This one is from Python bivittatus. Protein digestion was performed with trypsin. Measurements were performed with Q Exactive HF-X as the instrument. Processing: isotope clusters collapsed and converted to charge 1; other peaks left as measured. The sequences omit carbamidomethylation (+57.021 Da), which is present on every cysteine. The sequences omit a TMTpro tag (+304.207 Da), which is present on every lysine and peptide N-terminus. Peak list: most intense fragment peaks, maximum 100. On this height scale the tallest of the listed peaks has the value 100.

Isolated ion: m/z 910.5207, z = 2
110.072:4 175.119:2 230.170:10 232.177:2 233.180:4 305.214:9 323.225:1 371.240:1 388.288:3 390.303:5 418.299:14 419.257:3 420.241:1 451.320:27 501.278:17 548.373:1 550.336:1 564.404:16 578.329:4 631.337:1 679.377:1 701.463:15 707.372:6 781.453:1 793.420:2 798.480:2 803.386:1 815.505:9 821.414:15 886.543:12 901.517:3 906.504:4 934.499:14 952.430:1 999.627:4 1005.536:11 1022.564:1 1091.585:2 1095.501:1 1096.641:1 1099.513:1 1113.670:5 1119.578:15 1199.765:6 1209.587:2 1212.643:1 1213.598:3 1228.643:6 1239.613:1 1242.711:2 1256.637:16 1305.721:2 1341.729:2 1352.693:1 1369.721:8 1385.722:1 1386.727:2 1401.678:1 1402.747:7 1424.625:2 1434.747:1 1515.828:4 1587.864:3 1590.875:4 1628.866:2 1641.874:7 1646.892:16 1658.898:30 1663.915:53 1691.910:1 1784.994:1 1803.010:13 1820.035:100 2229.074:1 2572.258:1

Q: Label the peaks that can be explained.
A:
H immonium	110.072
whole tag	305.214
a1	390.303
b1	418.299
y1	451.320
a2	550.336
y2	564.404
b2	578.329
a3	679.377
y3	701.463
b3	707.372
a4	793.420
y4-NH3	798.480
y4	815.505
b4	821.414
y5	886.543
precursor-H2O 2+	901.517
a5	906.504
b5	934.499
y6	999.627
b6	1005.536
a7	1091.585
y7-NH3	1096.641
y7	1113.670
b7	1119.578
a8	1228.643
b8-NH3	1239.613
y8	1242.711
b8	1256.637
a9	1341.729
b9-NH3	1352.693
b9	1369.721
y9-NH3	1385.722
y9	1402.747
precursor	1820.035

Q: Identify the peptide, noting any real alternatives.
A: LCENIANHLK
Confidence: 0.99